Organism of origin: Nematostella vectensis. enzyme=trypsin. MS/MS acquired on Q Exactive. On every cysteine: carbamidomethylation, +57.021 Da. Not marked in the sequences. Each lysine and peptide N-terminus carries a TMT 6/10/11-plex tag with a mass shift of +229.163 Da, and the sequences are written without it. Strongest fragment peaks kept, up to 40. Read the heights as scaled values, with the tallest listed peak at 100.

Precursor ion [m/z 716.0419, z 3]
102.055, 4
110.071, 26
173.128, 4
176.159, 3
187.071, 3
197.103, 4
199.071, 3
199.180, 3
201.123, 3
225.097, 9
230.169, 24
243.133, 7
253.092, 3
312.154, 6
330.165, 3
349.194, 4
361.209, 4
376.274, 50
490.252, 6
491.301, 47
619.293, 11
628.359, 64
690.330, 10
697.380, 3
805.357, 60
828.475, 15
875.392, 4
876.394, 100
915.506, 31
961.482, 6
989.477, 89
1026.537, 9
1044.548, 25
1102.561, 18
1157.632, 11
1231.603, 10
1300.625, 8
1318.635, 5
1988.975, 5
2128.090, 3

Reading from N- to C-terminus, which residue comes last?
K (lysine).

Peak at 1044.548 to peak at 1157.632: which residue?
For a gap of 113.084, the match is leucine or isoleucine (L/I), with residue mass 113.084.

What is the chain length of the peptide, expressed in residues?
Residues: 15.

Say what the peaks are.
y1 +K at 376.274, y2 +D at 491.301, y3 +H at 628.359, y5 +LS at 828.475, y6 +S at 915.506, y7 +E at 1044.548, y8 +I at 1157.632, b1 +M at 361.209, b2 +E at 490.252, b3 +E at 619.293, b4 +A at 690.330, b5 +D at 805.357, b6 +A at 876.394, b7 +L at 989.477, b8 +I at 1102.561, b9 +E at 1231.603, b10 +S at 1318.635, y4-H2O at 697.380, y4-H2O++ at 349.194, y7-H2O at 1026.537, b10-H2O at 1300.625, a7 at 961.482, SL-CO internal at 173.128, AD internal at 187.071, SH-CO internal at 197.103, SL internal at 201.123, SH internal at 225.097, IE internal at 243.133, HD internal at 253.092, IES-H2O internal at 312.154, IES internal at 330.165, imm E at 102.055, imm H at 110.071, cleaved tag at 230.169

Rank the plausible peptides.
MEEADALIESLSHDK (high, 99%)

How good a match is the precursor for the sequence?
That is an error of +0.4 ppm, since the calculated m/z is 716.0416.